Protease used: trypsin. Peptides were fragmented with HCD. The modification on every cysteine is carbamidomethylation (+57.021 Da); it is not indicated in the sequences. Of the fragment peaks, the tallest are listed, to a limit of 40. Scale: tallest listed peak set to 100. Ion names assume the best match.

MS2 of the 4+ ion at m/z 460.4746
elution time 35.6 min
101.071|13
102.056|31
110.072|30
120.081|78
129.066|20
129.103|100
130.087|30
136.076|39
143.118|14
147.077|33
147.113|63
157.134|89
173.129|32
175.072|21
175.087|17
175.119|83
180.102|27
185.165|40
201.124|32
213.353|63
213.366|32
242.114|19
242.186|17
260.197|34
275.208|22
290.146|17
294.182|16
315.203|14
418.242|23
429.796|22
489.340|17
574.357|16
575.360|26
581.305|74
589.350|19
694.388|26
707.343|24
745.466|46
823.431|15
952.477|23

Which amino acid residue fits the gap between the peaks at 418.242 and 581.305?
The difference is 163.063, which corresponds to tyrosine (Y), residue mass 163.063.

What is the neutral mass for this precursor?
M = (m/z − 1.00728) × 4 = 1837.869 Da.

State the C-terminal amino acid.
Arginine (R)

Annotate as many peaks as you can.
a2 (157.134), y1 (175.119), y4 (581.305), imm Y (136.076), imm E (102.056), imm H (110.072), y5 (694.388), y3 (418.242), y7 (952.477), y2 (290.146), y6 (823.431)

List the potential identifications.
* AIM[Oxidation]AHM[Oxidation]TVEEIYKDR (99%)